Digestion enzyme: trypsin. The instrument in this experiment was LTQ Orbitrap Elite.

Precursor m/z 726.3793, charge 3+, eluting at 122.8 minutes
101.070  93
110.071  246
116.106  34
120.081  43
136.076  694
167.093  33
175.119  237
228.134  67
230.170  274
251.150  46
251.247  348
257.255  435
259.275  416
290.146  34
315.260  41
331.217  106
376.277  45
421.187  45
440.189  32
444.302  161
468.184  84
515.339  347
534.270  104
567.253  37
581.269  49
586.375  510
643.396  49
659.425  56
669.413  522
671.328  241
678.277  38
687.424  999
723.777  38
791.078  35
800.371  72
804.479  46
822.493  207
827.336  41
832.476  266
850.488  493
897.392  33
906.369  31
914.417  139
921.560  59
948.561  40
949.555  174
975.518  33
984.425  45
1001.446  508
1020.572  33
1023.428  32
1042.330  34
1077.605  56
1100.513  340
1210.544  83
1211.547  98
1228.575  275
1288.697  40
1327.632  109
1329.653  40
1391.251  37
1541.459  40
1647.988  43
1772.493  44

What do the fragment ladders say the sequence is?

The precursor at m/z 726.3793 with charge 3+ has a neutral mass of 2176.116 Da.

Beginning at water plus a proton (19.018), read the y ions from the C-terminus:
y1 175.119: +156.101 = R
y2 290.146: +115.027 = D
y3 421.187: +131.041 = M
y4 534.270: +113.083 = L/I
y5 671.328: +137.058 = H
y6 800.371: +129.043 = E
y7 914.417: +114.046 = N
y8 1001.446: +87.029 = S
From: last y ion; to: whole peptide (MH+); difference: 1175.68 = a stretch that the mass alone does not identify

Here is the b series, read from the N-terminus and starting from a proton (1.007):
b1 331.217: +330.210 = T with the terminal +229.16
b2 444.302: +113.085 = L/I
b3 515.339: +71.037 = A

The complement of y 1001.446 lies 661.35 from b 515.339: a stretch that the mass alone does not identify

Sequence with mass gaps: [TMT6plex]-TLA<gap 661.35>SNEHLMDR. Mass does not tell L from I, so L stands for either.

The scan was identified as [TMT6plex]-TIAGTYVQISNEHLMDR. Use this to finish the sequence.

GTYVQI weighs 661.344, for the gap of 661.35.
Whole peptide: calculated 2176.115 Da, measured 2176.116.

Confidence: 99%
Fragment matches: 101.07 (Q immonium); 110.07 (H immonium); 136.08 (Y immonium); 175.12 (y1); 230.17 (intact tag); 290.15 (y2); 331.22 (b1); 421.19 (y3); 444.30 (b2); 468.18 (internal-SNEH); 515.34 (b3); 534.27 (y4); 671.33 (y5); 800.37 (y6); 897.39 (y7-NH3); 914.42 (y7); 984.43 (y8-NH3); 1001.45 (y8)